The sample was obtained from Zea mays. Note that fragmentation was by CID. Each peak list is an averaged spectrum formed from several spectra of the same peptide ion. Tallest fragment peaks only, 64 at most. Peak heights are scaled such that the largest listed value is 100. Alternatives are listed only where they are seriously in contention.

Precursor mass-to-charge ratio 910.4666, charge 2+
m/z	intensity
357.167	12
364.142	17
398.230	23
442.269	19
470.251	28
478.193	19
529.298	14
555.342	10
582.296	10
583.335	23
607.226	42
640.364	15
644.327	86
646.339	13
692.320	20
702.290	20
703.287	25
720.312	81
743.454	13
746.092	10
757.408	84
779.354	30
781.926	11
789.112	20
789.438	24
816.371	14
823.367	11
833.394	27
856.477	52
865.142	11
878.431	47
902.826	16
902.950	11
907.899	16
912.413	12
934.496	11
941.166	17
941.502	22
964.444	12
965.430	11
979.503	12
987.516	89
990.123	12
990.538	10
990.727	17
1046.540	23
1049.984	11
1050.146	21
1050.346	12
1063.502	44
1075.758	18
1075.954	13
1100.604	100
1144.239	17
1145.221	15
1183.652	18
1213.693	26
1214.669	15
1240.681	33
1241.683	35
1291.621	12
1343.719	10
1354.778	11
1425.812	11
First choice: SEFNEIIMVIDSPVAR [confident, 99%]
PTMs: none | Elemental formula: C80H130N20O26S | Monoisotopic mass: 1818.9186 Da | Bonds covered: 10 of 15
Assignments: {"y4": 442.27, "y5": 529.30, "y6": 644.33, "y7": 757.41, "y8": 856.48, "y9": 987.52, "y10": 1100.60, "y11": 1213.69, "b3": 364.14, "b4": 478.19, "b5": 607.23, "b6": 720.31, "b7": 833.39, "b8": 964.44, "b9": 1063.50, "b11": 1291.62, "b6-H2O": 702.29, "b6-NH3": 703.29, "b7-NH3": 816.37, "a6": 692.32, "int NEI": 357.17, "int NEII": 470.25}